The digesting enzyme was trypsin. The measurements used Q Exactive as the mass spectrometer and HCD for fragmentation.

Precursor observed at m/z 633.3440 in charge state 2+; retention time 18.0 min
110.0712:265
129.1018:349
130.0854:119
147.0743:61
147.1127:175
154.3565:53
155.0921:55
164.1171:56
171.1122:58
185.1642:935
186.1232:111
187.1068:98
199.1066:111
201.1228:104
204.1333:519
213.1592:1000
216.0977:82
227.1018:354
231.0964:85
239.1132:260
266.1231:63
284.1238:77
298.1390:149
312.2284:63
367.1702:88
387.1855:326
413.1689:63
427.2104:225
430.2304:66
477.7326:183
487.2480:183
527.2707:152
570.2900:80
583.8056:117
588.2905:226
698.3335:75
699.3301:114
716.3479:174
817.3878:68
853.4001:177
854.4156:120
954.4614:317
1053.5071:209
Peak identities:
147.1127 → y1
204.1333 → y2
430.2304 → y4
487.2480 → y5
588.2905 → y6
716.3479 → y7
853.4001 → y8
427.2104 → y8²⁺
954.4614 → y9
477.7326 → y9²⁺
527.2707 → y10²⁺
583.8056 → y11²⁺
213.1592 → b2
312.2284 → b3
129.1018 → y1-H2O
130.0854 → y1-NH3
186.1232 → y2-H2O
187.1068 → y2-NH3
570.2900 → y6-H2O
698.3335 → y7-H2O
699.3301 → y7-NH3
185.1642 → a2
199.1066 → internal PE-CO
201.1228 → internal VT
227.1018 → internal PE
239.1132 → internal TH
266.1231 → internal HQ
284.1238 → internal GPE
367.1702 → internal THQ
110.0712 → Imm-H
Best match: VLVTHQTGPEGK
Match probability: 99%
Molecular formula: C55H92N16O18
Monoisotopic mass: 1264.6776 Da
Precursor mass error: -3.2 ppm
Share of listed intensity explained: 83%
Backbone bonds with an ion: 10 of 11
Neutral mass: 1264.673 Da
Stretches of unproven order: P9-E10